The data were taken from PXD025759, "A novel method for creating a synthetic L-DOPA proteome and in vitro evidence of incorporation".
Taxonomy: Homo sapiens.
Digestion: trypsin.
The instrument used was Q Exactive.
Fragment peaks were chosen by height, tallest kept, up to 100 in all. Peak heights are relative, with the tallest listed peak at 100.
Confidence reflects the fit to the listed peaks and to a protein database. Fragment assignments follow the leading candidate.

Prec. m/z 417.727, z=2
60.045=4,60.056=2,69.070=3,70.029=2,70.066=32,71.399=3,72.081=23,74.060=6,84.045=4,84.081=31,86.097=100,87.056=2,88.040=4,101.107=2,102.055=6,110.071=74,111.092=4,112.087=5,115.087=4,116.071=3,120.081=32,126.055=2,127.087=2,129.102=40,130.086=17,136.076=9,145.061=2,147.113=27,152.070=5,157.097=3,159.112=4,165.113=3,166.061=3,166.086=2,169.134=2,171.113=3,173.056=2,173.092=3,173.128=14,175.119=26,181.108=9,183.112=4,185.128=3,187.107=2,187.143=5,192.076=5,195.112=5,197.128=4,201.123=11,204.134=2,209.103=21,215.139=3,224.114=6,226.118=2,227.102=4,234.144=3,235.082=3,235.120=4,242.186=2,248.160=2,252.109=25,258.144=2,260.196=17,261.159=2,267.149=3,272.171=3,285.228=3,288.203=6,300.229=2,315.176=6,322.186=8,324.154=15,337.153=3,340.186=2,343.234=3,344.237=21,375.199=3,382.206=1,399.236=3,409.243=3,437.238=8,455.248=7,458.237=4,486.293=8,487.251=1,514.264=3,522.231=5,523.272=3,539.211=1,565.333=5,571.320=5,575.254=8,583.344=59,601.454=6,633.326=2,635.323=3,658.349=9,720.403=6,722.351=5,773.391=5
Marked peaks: 147.113 y1+ | 260.196 y2+ | 486.293 y4+ | 583.344 y5+ | 720.403 y6+ | 252.109 b2+ | 575.254 b5+ | 129.102 y1-H2O+ | 130.086 y1-NH3+ | 242.186 y2-H2O+ | 565.333 y5-H2O+ | 87.056 a1+ | 224.114 a2+ | 195.112 int(PP) | 227.102 int(PE) | 235.120 int(HP) | 324.154 int(PPE) | 340.186 int(PEL) | 437.238 int(PPEL) | 70.066 imm(P) | 84.045 imm(E-H2O) | 84.081 imm(K-NH3) | 86.097 imm(L/I) | 101.107 imm(K) | 102.055 imm(E) | 110.071 imm(H)
Rank 1: [Carbamyl]-AHPPELK
Match confidence: very likely, 85%
Alternatives: none of these (long shot, 15%)
Modifications: carbamylation on the N-terminus; Elemental formula: C37H59N11O11; Calculated mass: 833.4396 Da; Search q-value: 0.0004; Neutral mass: 833.439 Da; Residues whose order the peaks leave open: P4-E5